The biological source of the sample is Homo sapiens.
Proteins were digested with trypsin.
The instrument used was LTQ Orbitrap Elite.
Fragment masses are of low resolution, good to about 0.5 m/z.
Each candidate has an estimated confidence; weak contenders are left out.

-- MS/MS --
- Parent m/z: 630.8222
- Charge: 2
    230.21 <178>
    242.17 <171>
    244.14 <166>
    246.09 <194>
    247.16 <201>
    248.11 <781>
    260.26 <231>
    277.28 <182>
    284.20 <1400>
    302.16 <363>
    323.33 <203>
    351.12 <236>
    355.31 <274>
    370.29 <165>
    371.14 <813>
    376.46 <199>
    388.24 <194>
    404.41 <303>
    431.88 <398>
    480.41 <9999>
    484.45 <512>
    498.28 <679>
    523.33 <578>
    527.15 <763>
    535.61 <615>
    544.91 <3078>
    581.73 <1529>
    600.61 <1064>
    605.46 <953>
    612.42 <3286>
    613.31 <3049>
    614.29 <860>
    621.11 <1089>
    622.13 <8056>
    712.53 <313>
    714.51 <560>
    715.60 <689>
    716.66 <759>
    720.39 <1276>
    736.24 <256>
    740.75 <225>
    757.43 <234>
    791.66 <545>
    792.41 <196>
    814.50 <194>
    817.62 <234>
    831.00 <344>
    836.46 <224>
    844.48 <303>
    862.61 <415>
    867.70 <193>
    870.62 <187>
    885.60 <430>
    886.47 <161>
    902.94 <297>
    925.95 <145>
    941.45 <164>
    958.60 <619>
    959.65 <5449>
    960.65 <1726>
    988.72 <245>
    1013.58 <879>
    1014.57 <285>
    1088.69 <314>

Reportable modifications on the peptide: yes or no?
Yes, it is modified: a SILAC label on K13.

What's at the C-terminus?
Lysine [K].

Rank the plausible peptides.
ATEPAADTGAQPK[+4.0251] - 0.99

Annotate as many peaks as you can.
y2 at 248.11, y6 at 605.46, y7 at 720.39, y8 at 791.66, y9 at 862.61, y9++ at 431.88, y10 at 959.65, y10++ at 480.41, y11 at 1088.69, y11++ at 544.91, b3 at 302.16, b8 at 757.43, b10 at 885.60, b11 at 1013.58, y9-H2O at 844.48, b3-H2O at 284.20, b6-H2O at 523.33, a4 at 371.14, precursor-H2O++ at 622.13, b10 isotope at 886.47, y10 isotope at 960.65, b11 isotope at 1014.57

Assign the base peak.
You are looking at y10++ at m/z 480.41, which corresponds to the last 10 residues (PAADTGAQPK), charge 2+.

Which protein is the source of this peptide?
Zinc finger CCCH domain-containing protein 4 (ZC3H4, Q9UPT8), residues 1160 to 1172.